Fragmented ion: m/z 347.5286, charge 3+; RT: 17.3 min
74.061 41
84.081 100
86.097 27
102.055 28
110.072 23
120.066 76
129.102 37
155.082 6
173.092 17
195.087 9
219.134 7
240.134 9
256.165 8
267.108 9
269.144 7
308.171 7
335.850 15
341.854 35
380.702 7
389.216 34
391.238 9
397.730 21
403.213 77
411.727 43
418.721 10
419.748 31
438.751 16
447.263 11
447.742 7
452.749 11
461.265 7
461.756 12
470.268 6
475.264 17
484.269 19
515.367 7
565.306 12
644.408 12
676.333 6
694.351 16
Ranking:
1. KEKGLEHVT | 90%
Modifications: none
Calculated mass: 1039.5662 Da
Mass error: -2.1 ppm
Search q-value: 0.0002
Protein: Transcription and mRNA export factor ENY2 (ENY2, Q9NPA8)
Species: Homo sapiens
Order not shown by the fragments: K1-H7
Fragment ions: 74.061 [imm. T] | 84.081 [imm. K-NH3] | 86.097 [imm. L/I] | 102.055 [y1-H2O+] | 110.072 [imm. H] | 120.066 [y1+] | 219.134 [y2+] | 240.134 [b2-H2O+] | 267.108 [int(EH)] | 341.854 [parent-NH3+++] | 403.213 [b7-NH3++] | 411.727 [b7++] | 447.742 [y8-H2O++] | 452.749 [b8-NH3++] | 461.265 [b8++]

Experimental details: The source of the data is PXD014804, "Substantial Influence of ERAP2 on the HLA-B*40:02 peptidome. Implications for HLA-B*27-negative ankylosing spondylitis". The biological source of the sample is Homo sapiens. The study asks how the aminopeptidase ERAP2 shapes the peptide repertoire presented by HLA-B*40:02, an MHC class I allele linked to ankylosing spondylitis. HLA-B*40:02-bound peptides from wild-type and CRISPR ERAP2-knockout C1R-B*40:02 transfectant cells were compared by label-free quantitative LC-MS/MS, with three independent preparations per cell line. Sample details: strain: HMy2.C1R transfected with HLA-B*40:02; material: B lymphoblastoid cells; extract: HLA class I-bound peptides (W6/32 immunoaffinity, acid elution). Protease treatment was omitted before the peptides were measured. Instrument = Q Exactive; fragmentation = HCD.